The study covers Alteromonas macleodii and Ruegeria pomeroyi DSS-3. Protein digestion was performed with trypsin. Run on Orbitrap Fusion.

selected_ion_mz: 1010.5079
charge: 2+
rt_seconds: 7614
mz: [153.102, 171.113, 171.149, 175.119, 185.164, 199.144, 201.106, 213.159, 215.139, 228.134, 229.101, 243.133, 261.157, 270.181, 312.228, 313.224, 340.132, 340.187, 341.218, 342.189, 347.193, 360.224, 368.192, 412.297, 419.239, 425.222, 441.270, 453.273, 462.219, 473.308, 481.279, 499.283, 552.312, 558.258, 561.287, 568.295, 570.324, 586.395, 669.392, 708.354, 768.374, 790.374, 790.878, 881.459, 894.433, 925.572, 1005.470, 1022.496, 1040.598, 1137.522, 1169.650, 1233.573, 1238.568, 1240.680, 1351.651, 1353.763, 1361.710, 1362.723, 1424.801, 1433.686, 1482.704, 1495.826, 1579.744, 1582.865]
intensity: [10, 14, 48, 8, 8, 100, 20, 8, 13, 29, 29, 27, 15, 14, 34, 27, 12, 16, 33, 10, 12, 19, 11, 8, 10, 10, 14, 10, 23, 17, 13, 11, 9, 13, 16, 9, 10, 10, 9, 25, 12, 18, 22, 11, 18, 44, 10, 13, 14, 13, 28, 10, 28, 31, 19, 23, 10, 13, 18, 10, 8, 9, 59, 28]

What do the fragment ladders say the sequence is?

Precursor at m/z 1010.5079 and 2+, hence neutral mass 2019.001 Da.

From the C-terminus, the y series, with water plus one proton (19.018) as its origin:
y? 347.193: +328.175 = a gap that this step does not resolve
y? 462.219: +115.026 = D
y? 561.287: +99.068 = V
y? 708.354: +147.067 = F
y? 894.433: +186.079 = W
y? 1022.496: +128.063 = Q
y? 1137.522: +115.026 = D
y? 1238.568: +101.046 = T
y? 1351.651: +113.083 = L/I
y? 1482.704: +131.053 = M
y? 1579.744: +97.040 = P
Going from the last y ion to the whole peptide (MH+): 440.26 = a gap that this step does not resolve

Reading the b ions from the N-terminus, with a proton (1.007) as the start:
b2 199.144: +198.137 = a gap consistent with V + V
b3 312.228: +113.084 = L/I
b4 441.270: +129.042 = E

Together the steps give [gap 198.137]LEPMLTDQWFVD[gap 328.175], with each open stretch written as its mass. Each L may be isoleucine.

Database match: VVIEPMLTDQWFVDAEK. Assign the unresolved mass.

VV weighs 198.137, for the gap of 198.137.
AEK weighs 328.175, for the gap of 328.175.
Its calculated mass is 2019.002 Da, and the precursor gives 2019.001.

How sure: very strong
Peak identities:
- 171.149: a2
- 199.144: b2
- 312.228: b3
- 340.187: IEP internal
- 347.193: y3
- 441.270: b4
- 462.219: y4
- 558.258: PMLTD internal
- 561.287: y5
- 708.354: y6
- 790.374: y13++
- 790.878: y13++ isotope
- 894.433: y7
- 1005.470: y8-NH3
- 1022.496: y8
- 1137.522: y9
- 1238.568: y10
- 1351.651: y11
- 1482.704: y12
- 1579.744: y13